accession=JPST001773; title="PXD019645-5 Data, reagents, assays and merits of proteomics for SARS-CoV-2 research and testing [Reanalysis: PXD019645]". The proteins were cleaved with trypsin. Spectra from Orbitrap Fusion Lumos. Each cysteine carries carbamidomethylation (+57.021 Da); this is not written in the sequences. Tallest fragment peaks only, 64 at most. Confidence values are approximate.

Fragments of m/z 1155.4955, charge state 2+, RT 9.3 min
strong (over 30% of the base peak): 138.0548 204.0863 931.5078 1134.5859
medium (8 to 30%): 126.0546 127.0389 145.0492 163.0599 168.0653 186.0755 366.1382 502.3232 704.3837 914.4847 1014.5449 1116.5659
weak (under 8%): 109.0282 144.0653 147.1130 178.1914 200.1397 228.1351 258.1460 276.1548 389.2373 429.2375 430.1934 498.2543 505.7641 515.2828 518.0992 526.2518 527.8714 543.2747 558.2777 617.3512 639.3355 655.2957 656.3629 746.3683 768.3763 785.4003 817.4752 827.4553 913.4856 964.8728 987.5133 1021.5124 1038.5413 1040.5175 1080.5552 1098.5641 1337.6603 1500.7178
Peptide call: N[Glycan:HexNAc2Hex6]LSDLLEK [0.90]
PTMs: an N-glycan of composition HexNAc2Hex6 on N1
Formula: C92H156N12O55
Theoretical neutral mass: 2308.9779 Da
Error: -0.6 ppm
Share of listed intensity explained: 77%
Precursor neutral mass: 2308.976 Da
Peak assignments: 138.05 (ox HexNAc fragment) | 144.07 (ox HexNAc fragment) | 147.11 (y1) | 168.07 (ox HexNAc-2H2O) | 186.08 (ox HexNAc-H2O) | 200.14 (a2) | 204.09 (ox HexNAc) | 228.14 (b2) | 258.15 (y2-H2O) | 276.15 (y2) | 366.14 (ox HexHexNAc) | 389.24 (y3) | 429.24 (int LSDL) | 430.19 (b4) | 502.32 (y4) | 515.28 (a5) | 526.25 (b5-NH3) | 543.27 (b5) | 617.35 (y5) | 639.34 (b6-NH3) | 656.36 (b6) | 704.38 (y6) | 768.38 (b7-NH3) | 785.40 (b7) | 817.48 (y7) | 931.51 (Y0) | 1134.59 (Y1) | 1337.66 (Y2)